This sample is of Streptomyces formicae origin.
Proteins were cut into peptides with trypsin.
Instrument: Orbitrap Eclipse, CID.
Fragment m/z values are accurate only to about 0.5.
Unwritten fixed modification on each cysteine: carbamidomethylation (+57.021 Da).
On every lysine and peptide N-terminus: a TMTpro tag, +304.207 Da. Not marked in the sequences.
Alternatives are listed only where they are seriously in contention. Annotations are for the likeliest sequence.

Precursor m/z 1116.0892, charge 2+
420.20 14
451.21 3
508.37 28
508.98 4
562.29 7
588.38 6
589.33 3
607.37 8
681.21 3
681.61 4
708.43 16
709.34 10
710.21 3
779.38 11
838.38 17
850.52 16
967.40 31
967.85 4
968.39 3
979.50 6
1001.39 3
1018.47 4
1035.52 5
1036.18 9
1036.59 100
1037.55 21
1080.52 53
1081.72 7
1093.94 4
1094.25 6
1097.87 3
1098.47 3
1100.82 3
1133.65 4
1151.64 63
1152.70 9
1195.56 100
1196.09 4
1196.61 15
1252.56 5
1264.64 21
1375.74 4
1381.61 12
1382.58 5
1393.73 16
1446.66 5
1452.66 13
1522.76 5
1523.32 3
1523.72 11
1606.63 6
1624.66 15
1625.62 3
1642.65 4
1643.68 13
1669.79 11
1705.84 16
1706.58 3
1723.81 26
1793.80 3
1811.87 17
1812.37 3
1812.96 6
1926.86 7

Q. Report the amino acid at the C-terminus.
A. Lysine [K].

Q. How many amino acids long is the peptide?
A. Number of residues: 16.

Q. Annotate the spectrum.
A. 451.21 (y1 +K), 508.37 (y2 +G), 607.37 (y3 +V), 708.43 (y4 +T), 779.38 (y5 +A), 850.52 (y6 +A), 979.50 (y7 +E), 1036.59 (y8 +G), 1151.64 (y9 +D), 1264.64 (y10 +L), 1393.73 (y11 +E), 1522.76 (y12 +E), 1669.79 (y13 +F), 1811.87 (y15 +AA), 420.20 (b1 +D), 562.29 (b3 +AA), 709.34 (b4 +F), 838.38 (b5 +E), 967.40 (b6 +E), 1080.52 (b7 +L), 1195.56 (b8 +D), 1252.56 (b9 +G), 1381.61 (b10 +E), 1452.66 (b11 +A), 1523.72 (b12 +A), 1624.66 (b13 +T), 1723.81 (b14 +V), 1018.47 (y8-H2O), 1133.65 (y9-H2O), 1375.74 (y11-H2O), 1793.80 (y15-H2O), 1606.63 (b13-H2O), 1705.84 (b14-H2O), 710.21 (b4 isotope), 1037.55 (y8 isotope), 1081.72 (b7 isotope), 1152.70 (y9 isotope), 1382.58 (b10 isotope), 1625.62 (b13 isotope)

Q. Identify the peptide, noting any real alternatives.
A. DAAFEELDGEAATVGK
Estimated confidence: 99%

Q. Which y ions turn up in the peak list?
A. y1, y2, y3, y4, y5, y6, y7, y8, y9, y10, y11, y12, y13 and y15.